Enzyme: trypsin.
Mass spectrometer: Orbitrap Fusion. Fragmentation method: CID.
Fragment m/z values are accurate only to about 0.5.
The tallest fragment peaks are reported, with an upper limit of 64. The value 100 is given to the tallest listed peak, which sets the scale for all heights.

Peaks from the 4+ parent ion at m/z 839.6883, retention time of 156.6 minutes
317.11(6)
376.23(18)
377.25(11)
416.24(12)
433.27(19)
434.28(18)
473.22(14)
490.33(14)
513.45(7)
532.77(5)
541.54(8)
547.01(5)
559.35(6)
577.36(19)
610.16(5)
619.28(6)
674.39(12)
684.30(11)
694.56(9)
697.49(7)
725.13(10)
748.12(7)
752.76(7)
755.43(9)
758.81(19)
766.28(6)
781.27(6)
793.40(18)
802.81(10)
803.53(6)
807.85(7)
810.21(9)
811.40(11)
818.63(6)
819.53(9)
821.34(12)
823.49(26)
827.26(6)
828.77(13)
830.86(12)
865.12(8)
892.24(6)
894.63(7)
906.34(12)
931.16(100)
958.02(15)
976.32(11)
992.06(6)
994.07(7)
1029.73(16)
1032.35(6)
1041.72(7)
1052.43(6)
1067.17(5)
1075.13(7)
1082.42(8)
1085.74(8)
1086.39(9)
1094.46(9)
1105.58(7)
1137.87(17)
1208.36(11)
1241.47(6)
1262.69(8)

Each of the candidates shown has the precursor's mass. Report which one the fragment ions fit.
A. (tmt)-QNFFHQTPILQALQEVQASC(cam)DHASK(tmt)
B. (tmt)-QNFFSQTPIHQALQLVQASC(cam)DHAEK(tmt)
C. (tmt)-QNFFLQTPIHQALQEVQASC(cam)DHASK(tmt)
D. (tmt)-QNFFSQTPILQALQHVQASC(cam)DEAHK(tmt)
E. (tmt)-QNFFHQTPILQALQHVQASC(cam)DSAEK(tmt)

D
Matched fragment ions of the b and y series: 5 for A, 14 for B, 4 for C, 18 for D and 6 for E.

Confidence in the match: confident
Fragment matches: y1 at 376.23, y2 at 513.45, b3 at 619.28, b4 at 766.28, b12(2+) at 802.81, y15(2+) at 976.32, b15(2+) at 992.06, b16(2+) at 1041.72, b7 at 1082.42, b17(2+) at 1105.58, y18(2+) at 1137.87